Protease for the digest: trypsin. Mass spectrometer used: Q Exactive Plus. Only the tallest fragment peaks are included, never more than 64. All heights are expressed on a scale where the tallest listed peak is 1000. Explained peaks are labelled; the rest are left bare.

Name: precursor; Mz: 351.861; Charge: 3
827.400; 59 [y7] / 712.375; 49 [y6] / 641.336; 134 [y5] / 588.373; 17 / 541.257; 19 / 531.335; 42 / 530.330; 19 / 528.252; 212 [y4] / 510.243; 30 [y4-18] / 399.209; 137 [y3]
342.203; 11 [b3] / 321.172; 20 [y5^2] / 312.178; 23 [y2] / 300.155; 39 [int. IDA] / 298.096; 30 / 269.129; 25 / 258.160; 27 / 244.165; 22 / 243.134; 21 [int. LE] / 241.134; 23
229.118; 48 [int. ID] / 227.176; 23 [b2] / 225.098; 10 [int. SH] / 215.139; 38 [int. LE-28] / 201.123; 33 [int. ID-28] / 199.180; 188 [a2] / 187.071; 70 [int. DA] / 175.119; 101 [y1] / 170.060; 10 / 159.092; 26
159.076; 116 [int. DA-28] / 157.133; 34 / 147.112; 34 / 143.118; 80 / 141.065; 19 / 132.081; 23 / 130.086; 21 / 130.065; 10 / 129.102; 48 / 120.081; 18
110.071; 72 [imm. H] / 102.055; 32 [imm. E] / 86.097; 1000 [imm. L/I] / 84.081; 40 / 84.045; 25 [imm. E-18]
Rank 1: LIDALESHR [99%]
Modified residues: none; Elemental formula: C45H76N14O15; Theoretical neutral mass: 1052.5615 Da; Intensity explained: 81%; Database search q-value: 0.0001